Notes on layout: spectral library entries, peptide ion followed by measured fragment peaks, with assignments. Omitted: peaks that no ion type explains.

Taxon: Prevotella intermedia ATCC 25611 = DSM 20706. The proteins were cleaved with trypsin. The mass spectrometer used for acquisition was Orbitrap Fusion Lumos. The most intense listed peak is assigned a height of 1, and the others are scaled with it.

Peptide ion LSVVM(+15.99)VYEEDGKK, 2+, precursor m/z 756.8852
129.102 0.30 y1-H2O
136.076 0.09 immonium Y
147.113 0.27 y1
171.149 0.15 int(VV-CO)
173.128 0.16 a2
183.112 0.11 b2-H2O
186.124 0.11 int(GK)
199.144 0.12 int(VV)
201.123 0.33 b2
219.116 0.10 int(VM(+15.99)-CO)
247.111 0.46 int(VM(+15.99))
275.207 0.12 y2
282.181 1.00 b3-H2O
286.175 0.11 int(SVV)
293.113 0.11 int(YE)
300.192 0.28 b3
332.229 0.52 y3
346.179 0.23 int(VVM(+15.99))
399.259 0.14 b4
433.211 0.12 int(SVVM(+15.99))
447.257 0.52 y4
482.298 0.09 b5-CH4SO
557.760 0.19 y9 2+
575.293 0.27 y10-CH4SO 2+
576.300 0.30 y5
607.289 0.14 y10 2+
656.827 0.11 y11 2+
705.343 0.36 y6
724.883 0.15 p-CH4SO 2+
850.398 0.17 y7-H2O
868.406 0.91 y7
949.462 0.17 y8-H2O
967.474 0.70 y8
1050.512 0.59 y9-CH4SO
1096.508 0.10 y9-H2O
1114.508 0.62 y9
1149.579 0.38 y10-CH4SO
1213.578 0.26 y10
ID confidence: near certain, 99%

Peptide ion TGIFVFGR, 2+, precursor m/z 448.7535
86.096 0.81 immonium L/I
112.087 0.02 immonium R-NH3
120.080 0.16 immonium F
131.081 0.07 a2
158.092 0.05 y1-NH3
159.076 0.17 b2
175.119 0.11 y1
205.097 0.02 int(FG)
215.114 0.06 y2-NH3
219.149 0.10 int(FV-CO)
232.140 0.06 y2
233.165 0.07 int(IF-CO)
244.165 0.02 a3
247.144 0.08 int(FV)
254.150 0.02 b3-H2O
261.159 0.04 int(IF)
272.160 0.11 b3
318.181 0.02 int(GIF)
362.182 0.13 y3-NH3
379.208 0.26 y3
394.212 0.01 int(FVF)
461.250 0.02 y4-NH3
478.277 0.43 y4
608.319 0.02 y5-NH3
625.345 1.00 y5
738.428 0.10 y6
795.450 0.12 y7
ID confidence: near certain, 99%

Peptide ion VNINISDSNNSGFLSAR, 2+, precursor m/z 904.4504
120.080 0.06 immonium F
175.119 0.09 y1
186.123 0.65 a2
214.118 1.00 b2
327.202 0.05 b3
737.395 0.05 y7
965.482 0.04 y9
1052.511 0.10 y10
1167.540 0.07 y11
1254.572 0.33 y12
1367.665 0.09 y13
1481.698 0.09 y14
ID confidence: near certain, 99%

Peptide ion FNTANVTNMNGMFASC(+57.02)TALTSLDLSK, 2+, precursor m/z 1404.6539
120.081 0.23 immonium F
147.113 0.27 y1
216.098 0.23 int(NT)
234.145 0.32 y2
262.119 0.45 b2
287.134 0.27 int(NTA)
345.156 0.55 b3-H2O
347.229 0.52 y3
363.167 0.41 b3
386.203 0.27 int(TANV)
416.192 0.21 b4-H2O
462.257 0.31 y4
531.220 0.31 b5-NH3
548.248 0.28 b5
575.342 0.20 y5
630.288 0.17 b6-NH3
647.311 0.27 b6
662.373 1.00 y6
763.421 0.86 y7
876.502 0.41 y8
947.539 0.45 y9
993.445 0.21 b9
1048.594 0.29 y10
1208.622 0.25 y11
1295.650 0.63 y12
1366.685 0.42 y13
1513.757 0.46 y14
1701.812 0.19 y16
1702.829 0.27 y16 isotope
1815.875 0.25 y17
ID confidence: near certain, 99%

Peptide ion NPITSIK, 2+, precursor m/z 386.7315
70.065 0.55 immonium P
84.080 0.25 immonium K-NH3
86.096 1.00 immonium L/I
87.055 0.13 a1
129.102 0.55 y1-H2O
130.086 0.35 y1-NH3
147.112 0.64 y1
184.107 0.06 a2
195.076 0.11 b2-NH3
212.103 0.12 b2
260.197 0.22 y2
272.175 0.27 y5-H2O 2+
329.710 0.09 y6 2+
347.229 0.29 y3
448.277 0.25 y4
561.361 0.18 y5
ID confidence: near certain, 99%

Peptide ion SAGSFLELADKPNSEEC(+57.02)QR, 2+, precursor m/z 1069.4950
120.081 0.05 immonium F
175.119 0.17 y1
216.098 0.11 b3
243.134 0.11 int(LE)
432.189 0.20 b5-H2O
450.198 0.08 b5
455.224 0.09 int(DKPN)
463.208 0.10 y3
545.273 0.13 b6-H2O
592.253 0.10 y4
674.318 0.07 b7-H2O
1019.422 1.00 y8
1060.980 0.09 p-NH3 2+
1130.492 0.10 y9-NH3
1147.516 0.59 y9
1262.547 0.39 y10
1333.582 0.46 y11
1446.667 0.28 y12
1558.689 0.12 y13-NH3
1575.708 0.30 y13
ID confidence: near certain, 99%